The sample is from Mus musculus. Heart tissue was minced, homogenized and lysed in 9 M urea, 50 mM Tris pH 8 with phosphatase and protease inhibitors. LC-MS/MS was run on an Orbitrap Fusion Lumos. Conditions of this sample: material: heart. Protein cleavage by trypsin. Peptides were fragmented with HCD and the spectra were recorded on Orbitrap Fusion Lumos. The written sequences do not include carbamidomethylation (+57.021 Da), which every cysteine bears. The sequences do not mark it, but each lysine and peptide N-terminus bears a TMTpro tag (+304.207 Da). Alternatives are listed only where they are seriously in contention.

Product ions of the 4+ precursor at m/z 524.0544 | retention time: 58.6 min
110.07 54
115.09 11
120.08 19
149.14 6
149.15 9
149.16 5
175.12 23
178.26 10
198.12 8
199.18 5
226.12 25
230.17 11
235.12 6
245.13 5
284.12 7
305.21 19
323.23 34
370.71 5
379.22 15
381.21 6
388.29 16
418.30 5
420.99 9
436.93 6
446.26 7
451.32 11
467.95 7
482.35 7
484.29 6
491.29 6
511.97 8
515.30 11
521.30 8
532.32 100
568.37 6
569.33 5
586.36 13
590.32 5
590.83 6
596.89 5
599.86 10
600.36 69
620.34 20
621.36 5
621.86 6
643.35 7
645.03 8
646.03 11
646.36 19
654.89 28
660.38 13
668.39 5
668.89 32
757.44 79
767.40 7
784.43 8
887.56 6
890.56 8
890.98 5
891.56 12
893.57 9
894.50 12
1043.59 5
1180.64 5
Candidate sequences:
1. WEFKHPQPFLR 0.99
Modifications: only the fixed ones; Mass error: +0.8 ppm; Share of listed intensity explained: 60%; Backbone bonds with an ion: 8 of 10; Protein's organism: Mus musculus; Precursor neutral mass: 2092.188 Da
Peak identities: immonium H at 110.07, immonium F at 120.08, y1 at 175.12, PQ-CO internal at 198.12, PQ internal at 226.12, HP internal at 235.12, PF internal at 245.13, intact tag at 305.21, y6-NH3(2+) at 370.71, y6(2+) at 379.22, b5(3+) at 446.26, b1 at 491.29, y4-NH3 at 515.30, b7(3+) at 521.30, y4 at 532.32, b4(2+) at 600.36, b2 at 620.34, y5-NH3 at 643.35, y5 at 660.38, b5(2+) at 668.89, y6 at 757.44, b3 at 767.40, y7 at 894.50